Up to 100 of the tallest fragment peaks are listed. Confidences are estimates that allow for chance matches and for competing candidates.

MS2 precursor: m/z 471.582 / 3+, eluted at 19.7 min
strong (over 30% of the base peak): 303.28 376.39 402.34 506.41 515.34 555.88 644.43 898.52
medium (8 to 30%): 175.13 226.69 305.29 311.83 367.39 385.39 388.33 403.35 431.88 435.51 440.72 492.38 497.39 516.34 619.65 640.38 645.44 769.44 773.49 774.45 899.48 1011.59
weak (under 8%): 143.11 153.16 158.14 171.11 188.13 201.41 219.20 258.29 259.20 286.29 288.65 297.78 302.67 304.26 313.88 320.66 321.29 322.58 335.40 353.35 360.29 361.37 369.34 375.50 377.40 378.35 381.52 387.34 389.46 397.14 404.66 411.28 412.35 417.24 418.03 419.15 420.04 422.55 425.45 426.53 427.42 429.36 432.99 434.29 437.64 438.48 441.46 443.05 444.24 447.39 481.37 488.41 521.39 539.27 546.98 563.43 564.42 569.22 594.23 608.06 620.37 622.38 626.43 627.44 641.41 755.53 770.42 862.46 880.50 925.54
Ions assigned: 402.34 (y3) | 644.43 (y5) | 506.41 (b6++) | 555.88 (b7++) | 303.28 (y2) | 515.34 (y4) | 898.52 (b5) | 376.39 (b4-H2O++) | 773.49 (y6) | 403.35 (y3 isotope) | 645.44 (y5 isotope) | 440.72 (b5-H2O++) | 385.39 (b4++) | 175.13 (y1) | 640.38 (b3) | 769.44 (b4) | 774.45 (y6 isotope) | 226.69 (b1++) | 1011.59 (b6) | 516.34 (y4 isotope) | 497.39 (b6-H2O++) | 899.48 (b5 isotope) | 258.29 (y4++) | 539.27 (b2) | 387.34 (y6++) | 481.37 (y8++) | 622.38 (b3-H2O) | 641.41 (b3 isotope) | 770.42 (b4 isotope)
Assignment: (itraq8)-M(ox)STEEIVQR
Posterior probability: 0.99
Mods: an iTRAQ 8-plex tag on the N-terminus and oxidation on M1; Chemical formula: C51[13C]7H101N16[15N]O21S; Monoisotopic mass: 1411.7284 Da; Bond coverage: 8 of 8; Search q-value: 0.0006; Precursor neutral mass: 1411.724 Da; Order taken from the database: none

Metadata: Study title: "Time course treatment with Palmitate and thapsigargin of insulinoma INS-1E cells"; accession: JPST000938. organism=Rattus rattus. Conditions of this sample: material: INS-1E insulinoma cells; strain: INS-1E. The protease here was trypsin. Instrument: LTQ Orbitrap Velos; fragmentation: CID. Expect fragment mass errors of up to 0.5 m/z.